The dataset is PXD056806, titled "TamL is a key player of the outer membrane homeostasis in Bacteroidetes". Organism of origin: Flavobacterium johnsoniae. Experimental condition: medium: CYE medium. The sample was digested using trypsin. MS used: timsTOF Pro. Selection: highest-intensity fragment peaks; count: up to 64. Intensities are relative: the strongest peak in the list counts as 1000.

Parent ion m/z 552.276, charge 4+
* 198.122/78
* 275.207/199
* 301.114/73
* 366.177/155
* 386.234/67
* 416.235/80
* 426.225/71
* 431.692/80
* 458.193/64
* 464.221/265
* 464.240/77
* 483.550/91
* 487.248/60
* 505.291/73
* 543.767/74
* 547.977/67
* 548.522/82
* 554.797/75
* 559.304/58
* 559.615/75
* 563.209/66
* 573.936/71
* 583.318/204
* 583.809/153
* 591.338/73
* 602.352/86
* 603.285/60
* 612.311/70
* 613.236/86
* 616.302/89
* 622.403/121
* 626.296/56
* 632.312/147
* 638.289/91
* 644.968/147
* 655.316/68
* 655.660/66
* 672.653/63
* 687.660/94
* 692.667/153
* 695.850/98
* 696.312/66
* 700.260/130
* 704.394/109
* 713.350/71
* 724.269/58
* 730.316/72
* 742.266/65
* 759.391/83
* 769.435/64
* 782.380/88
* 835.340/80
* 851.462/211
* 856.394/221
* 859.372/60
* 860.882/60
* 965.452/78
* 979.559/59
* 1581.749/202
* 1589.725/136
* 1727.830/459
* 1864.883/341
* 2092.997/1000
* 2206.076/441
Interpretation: IEVHFGDENGEKFSLNDKK (high)
Molecular formula: C97H148N26O33
Intensity explained: 49%
Bond coverage: 12 of 18
Order not shown by the fragments: F5-E8, L15-D17
Peaks accounted for:
y2 275.21
int ENG 301.11
int EVH 366.18
b8^2 464.22
y4-NH3 487.25
y9^2 554.80
y10^2 583.32
y17^3 655.32
y12-H2O^2 695.85
y6 704.39
y7 851.46
y8 979.56
b14 1589.73
y15 1727.83
y16 1864.88
y18 2093.00
precursor 2206.08